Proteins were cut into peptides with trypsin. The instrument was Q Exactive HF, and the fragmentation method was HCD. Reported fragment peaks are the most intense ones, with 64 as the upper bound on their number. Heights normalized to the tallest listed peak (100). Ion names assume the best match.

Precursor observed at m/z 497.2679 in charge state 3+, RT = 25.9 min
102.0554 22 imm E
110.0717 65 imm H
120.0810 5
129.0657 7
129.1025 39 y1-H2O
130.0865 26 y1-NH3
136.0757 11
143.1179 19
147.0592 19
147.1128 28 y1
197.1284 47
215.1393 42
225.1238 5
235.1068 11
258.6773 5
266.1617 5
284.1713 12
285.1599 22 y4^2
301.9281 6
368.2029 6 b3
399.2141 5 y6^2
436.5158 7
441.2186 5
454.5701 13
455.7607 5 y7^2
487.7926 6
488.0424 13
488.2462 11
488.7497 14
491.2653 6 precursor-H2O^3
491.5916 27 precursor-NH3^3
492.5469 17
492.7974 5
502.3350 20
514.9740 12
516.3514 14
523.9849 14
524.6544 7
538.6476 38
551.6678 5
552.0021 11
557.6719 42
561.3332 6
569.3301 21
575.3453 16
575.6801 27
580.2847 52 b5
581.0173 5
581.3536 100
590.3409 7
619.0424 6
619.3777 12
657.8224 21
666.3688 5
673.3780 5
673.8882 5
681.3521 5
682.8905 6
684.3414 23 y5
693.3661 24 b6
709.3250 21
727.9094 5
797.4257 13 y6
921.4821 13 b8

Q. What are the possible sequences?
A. {"RPNPDILDHERK": "99%"}

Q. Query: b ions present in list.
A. b3, b5, b6 and b8.

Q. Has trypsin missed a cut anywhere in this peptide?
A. Total missed: 1 (after R11).

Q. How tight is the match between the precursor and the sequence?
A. The error is +1.4 ppm, given a calculated m/z of 497.2672.